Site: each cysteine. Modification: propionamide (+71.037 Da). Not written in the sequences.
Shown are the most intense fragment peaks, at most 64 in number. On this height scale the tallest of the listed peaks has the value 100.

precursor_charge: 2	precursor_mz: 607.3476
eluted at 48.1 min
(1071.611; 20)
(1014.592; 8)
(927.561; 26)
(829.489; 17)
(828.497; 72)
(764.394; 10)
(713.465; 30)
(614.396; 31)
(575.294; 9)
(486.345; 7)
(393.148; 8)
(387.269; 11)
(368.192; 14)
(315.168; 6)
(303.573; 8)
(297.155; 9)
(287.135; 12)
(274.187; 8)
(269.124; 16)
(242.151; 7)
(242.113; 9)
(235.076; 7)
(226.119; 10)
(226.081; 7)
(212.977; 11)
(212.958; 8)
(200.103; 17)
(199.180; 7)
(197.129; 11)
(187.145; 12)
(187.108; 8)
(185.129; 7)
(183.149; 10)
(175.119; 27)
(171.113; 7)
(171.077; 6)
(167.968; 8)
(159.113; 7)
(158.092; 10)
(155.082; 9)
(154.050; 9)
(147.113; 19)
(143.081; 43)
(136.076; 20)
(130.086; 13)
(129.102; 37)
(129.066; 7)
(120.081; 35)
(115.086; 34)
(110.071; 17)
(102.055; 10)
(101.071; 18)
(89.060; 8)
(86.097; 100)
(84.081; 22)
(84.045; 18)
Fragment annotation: 175.119 (y1) | 274.187 (y2) | 387.269 (y3) | 486.345 (y4) | 614.396 (y5) | 713.465 (y6) | 828.497 (y7) | 927.561 (y8) | 1014.592 (y9) | 1071.611 (y10) | 143.081 (b2) | 200.103 (b3) | 287.135 (b4) | 158.092 (y1-NH3) | 269.124 (b4-H2O) | 368.192 (b5-H2O) | 115.086 (a2) | 129.066 (int AG) | 159.113 (int SV-CO) | 187.108 (int SV) | 315.168 (int AGSV) | 84.045 (imm. Q-NH3) | 86.097 (imm. L/I) | 101.071 (imm. Q)
Proposed sequence: AAGSVDVQVLVR [near certain]
Mods: none; Molecular formula: C52H92N16O17; Calculated monoisotopic mass: 1212.6826 Da; Error: -1.6 ppm; Backbone bonds with an ion: 10 of 11; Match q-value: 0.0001; Measured neutral mass: 1212.681 Da

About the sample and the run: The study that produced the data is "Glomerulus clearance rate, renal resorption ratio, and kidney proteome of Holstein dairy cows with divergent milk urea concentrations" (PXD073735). Sample source (organism): Bos taurus. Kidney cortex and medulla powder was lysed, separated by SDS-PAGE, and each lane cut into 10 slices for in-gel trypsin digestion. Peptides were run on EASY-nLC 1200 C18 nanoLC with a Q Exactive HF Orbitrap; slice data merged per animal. The sample: strain: German Holstein; material: kidney cortex and medulla; medium: total mixed ration, 15% crude protein. Proteins were proteolysed with trypsin. The peptides were measured on Q Exactive HF.